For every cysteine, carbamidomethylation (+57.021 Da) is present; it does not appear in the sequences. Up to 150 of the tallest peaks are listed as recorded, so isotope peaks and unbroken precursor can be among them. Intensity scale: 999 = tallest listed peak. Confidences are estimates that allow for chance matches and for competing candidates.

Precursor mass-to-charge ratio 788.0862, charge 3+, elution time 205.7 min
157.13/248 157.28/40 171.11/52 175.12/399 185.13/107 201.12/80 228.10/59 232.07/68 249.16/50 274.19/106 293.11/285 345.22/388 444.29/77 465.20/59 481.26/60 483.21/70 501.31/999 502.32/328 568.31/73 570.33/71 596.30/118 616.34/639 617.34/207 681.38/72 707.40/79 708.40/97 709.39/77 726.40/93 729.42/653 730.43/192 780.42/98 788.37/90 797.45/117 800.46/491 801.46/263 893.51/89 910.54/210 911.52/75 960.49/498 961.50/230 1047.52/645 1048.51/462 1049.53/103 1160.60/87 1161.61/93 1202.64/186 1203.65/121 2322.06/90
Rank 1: ALSGNGLLALYEISCALDGVAVR
Probability correct: 0.99
Not ruled out: none found
Calculated mass: 2361.2362 Da
Mass error: +0.2 ppm
Matched intensity: 85%
Bonds covered: 15 of 22
Protein match: Glucokinase (glk, Q9HZ46)
Position in protein: 199-221
Protein's organism: Pseudomonas aeruginosa
Order not shown by the fragments: A1-L2, S3-L8, Y11-E12
Fragment annotation:
| m/z | ion |
|---|---|
| 157.13 | a2 |
| 171.11 | int(GL) |
| 175.12 | y1 |
| 185.13 | b2 |
| 201.12 | int(LS) |
| 232.07 | int(CA) |
| 274.19 | y2 |
| 293.11 | int(YE) |
| 345.22 | y3 |
| 444.29 | y4 |
| 483.21 | b6-NH3 |
| 501.31 | y5 |
| 502.32 | y5 iso1 |
| 596.30 | b7-NH3 |
| 616.34 | y6 |
| 617.34 | y6 iso1 |
| 708.40 | b8-H2O |
| 709.39 | b8-NH3 |
| 726.40 | b8 |
| 729.42 | y7 |
| 730.43 | y7 iso1 |
| 780.42 | b9-NH3 |
| 797.45 | b9 |
| 800.46 | y8 |
| 801.46 | y8 iso1 |
| 893.51 | b10-NH3 |
| 910.54 | b10 |
| 960.49 | y9 |
| 961.50 | y9 iso1 |
| 1047.52 | y10 |
| 1160.60 | y11 |
| 1202.64 | b12 |
| 1203.65 | b12 iso1 |

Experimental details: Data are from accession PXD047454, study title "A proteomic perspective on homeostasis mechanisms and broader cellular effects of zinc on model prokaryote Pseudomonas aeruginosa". The sample comes from Pseudomonas aeruginosa PAO1. Sample conditions: material: cells; medium: M9 minimal medium; time: 16 h (mid-log phase). The protease here was trypsin. MS used: Q Exactive.